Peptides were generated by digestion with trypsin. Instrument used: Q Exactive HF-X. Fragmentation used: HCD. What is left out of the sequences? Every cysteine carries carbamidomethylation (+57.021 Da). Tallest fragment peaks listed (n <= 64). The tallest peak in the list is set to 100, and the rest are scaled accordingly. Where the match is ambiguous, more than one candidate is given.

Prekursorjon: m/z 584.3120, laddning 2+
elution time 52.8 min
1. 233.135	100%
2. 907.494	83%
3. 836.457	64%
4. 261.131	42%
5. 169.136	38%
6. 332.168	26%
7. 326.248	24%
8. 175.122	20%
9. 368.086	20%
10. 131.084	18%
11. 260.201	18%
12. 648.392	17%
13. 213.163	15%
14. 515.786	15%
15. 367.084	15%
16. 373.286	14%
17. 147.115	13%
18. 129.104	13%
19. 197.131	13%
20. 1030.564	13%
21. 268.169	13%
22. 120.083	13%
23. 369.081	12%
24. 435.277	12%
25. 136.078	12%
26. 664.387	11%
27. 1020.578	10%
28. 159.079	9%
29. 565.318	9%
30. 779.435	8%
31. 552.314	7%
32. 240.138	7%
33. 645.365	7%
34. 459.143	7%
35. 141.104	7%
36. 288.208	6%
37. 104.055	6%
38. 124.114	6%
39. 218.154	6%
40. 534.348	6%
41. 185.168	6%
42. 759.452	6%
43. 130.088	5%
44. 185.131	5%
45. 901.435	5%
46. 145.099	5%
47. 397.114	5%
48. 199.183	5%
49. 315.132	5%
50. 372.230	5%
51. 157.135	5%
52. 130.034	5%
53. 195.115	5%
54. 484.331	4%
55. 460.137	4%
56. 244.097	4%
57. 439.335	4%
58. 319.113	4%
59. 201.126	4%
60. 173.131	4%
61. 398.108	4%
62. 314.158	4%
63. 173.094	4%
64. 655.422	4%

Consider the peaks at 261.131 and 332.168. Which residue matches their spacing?
The residue matching the gap of 71.037 is alanine (A), residue mass 71.037.

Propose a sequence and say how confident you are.
M(+15.99)LAGMNVFIR
Confidence in the match: 0.99

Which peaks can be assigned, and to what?
- 104.055: M immonium
- 120.083: F immonium
- 157.135: internal-LA-CO
- 175.122: y(1)
- 185.131: internal-LA
- 197.131: b(2)-CH4SO
- 233.135: a(2)
- 261.131: b(2)
- 268.169: b(3)-CH4SO
- 288.208: y(2)
- 314.158: b(3)-H2O
- 332.168: b(3)
- 435.277: y(3)
- 534.348: y(4)
- 552.314: p-CH4SO++
- 648.392: y(5)
- 779.435: y(6)
- 836.457: y(7)
- 907.494: y(8)
- 1020.578: y(9)

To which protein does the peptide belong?
Adenine deaminase (adeC, A0A2X0QK77, Brochothrix thermosphacta), residues 236 to 245 (shared; other genes: 1).

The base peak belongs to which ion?
m/z 233.135 = a(2); the first 2 residues (ML), charge 1+, minus CO.